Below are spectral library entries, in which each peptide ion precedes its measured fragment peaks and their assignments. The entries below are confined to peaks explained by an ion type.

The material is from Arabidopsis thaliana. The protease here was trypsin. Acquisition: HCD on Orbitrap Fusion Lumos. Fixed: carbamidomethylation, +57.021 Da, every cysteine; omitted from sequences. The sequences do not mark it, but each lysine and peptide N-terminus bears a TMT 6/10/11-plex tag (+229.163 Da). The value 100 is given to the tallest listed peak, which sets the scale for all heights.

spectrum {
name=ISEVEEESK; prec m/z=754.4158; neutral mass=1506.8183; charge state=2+
m/z            intensidade    atribuição
230.170        100            whole tag
315.260        27             a1
343.255        29             b1
376.276        26             y1
430.287        15             b2
463.308        25             y2
531.336        6              a3
559.330        30             b3
592.351        14             y3
658.398        18             b4
721.394        18             y4
745.409        25             precursor-H2O++
759.446        5              a5
787.441        20             b5
850.436        18             y5
916.483        17             b6
932.481        10             y6-NH3
949.503        16             y6
1045.524       20             b7
1060.531       7              y7-H2O
1078.548       9              y7
1132.553       6              b8
1165.578       49             y8
}
Match probability: 0.99